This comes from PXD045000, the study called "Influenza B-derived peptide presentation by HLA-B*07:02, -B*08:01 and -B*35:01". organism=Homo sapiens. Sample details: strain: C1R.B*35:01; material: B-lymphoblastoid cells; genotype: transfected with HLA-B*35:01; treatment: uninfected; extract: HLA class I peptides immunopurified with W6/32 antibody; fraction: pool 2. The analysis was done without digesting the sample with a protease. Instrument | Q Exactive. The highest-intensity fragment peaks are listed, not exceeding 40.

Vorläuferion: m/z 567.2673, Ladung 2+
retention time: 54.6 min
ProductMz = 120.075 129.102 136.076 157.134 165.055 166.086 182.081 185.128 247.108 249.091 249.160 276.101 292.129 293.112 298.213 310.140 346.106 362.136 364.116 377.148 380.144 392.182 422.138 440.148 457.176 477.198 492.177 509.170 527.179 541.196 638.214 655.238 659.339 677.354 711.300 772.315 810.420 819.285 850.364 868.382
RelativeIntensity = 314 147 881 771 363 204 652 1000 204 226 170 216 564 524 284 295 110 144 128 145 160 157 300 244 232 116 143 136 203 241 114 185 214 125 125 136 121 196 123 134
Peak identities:
- 182.081: y1
- 310.140: y2
- 457.176: y3
- 185.128: b2
- 298.213: b3
- 677.354: b6
- 292.129: y2-H2O
- 293.112: y2-NH3
- 440.148: y3-NH3
- 541.196: y4-NH3
- 655.238: y5-H2O
- 772.315: y6-CH4SO
- 819.285: y6-NH3
- 659.339: b6-H2O
- 157.134: a2
- 249.091: int. TM[Oxidation]
- 276.101: int. M[Oxidation]Q
- 346.106: int. DTM[Oxidation]-H2O
- 362.136: int. YDT-H2O
- 364.116: int. DTM[Oxidation]
- 377.148: int. TM[Oxidation]Q
- 380.144: int. YDT
- 392.182: int. IYD
- 492.177: int. DTM[Oxidation]Q
- 527.179: int. YDTM[Oxidation]
- 136.076: Y immonium
Peptide matches:
- LAIYDTM[Oxidation]QY (prob. 99%)
Modified residues: oxidation on M7
Error: +7.9 ppm
Explained intensity: 76%
Cleavages seen: 5 of 8
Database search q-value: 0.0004
Organism: Homo sapiens
Order not fixed by the main ion series: L1-A2, Y4-T6